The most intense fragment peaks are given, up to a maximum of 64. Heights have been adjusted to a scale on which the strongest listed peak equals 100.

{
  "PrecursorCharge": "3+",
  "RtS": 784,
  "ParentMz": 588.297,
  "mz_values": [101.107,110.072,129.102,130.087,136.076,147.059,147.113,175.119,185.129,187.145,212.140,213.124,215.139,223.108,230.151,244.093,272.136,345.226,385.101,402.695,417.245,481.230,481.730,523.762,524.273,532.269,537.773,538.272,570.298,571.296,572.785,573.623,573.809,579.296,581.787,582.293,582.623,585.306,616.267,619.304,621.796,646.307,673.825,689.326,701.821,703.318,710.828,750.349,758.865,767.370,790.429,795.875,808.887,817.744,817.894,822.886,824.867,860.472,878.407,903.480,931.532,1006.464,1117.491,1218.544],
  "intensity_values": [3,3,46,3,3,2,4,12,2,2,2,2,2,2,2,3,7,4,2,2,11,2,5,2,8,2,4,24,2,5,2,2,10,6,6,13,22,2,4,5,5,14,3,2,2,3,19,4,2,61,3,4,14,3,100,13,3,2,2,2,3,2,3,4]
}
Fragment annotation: 101.107 [a1]; 175.119 [y1]; 187.145 [internal TL-CO]; 212.140 [b2-H2O]; 213.124 [b2-NH3]; 215.139 [internal TL]; 230.151 [b2]; 417.245 [y3]; 532.269 [y4]; 572.785 [b9^2]; 581.787 [y9^2]; 582.293 [precursor-H2O^3]; 582.623 [precursor-NH3^3]; 619.304 [y5]; 646.307 [y10^2]; 673.825 [b11^2]; 701.821 [y11-H2O^2]; 710.828 [y11^2]; 750.349 [y6]; 758.865 [y12-NH3^2]; 767.370 [y12^2]; 808.887 [y13-H2O^2]; 817.894 [y13^2]; 878.407 [y7]; 1006.464 [y8]
Sequence: KTLEERQQMSDLER
Conf.: confident
Share of listed intensity explained: 59% | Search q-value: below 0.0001 | Protein: Threonine--tRNA ligase (thrS, B2UMJ4) | Position in protein: 8-21 | Measured neutral mass: 1761.869 Da | Order not fixed by the main ion series: L12-E13

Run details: Derived from Akkermansia muciniphila ATCC BAA-835. Digestion of the proteins employed trypsin. MS instrument: Orbitrap Exploris 480 | fragmentation: HCD.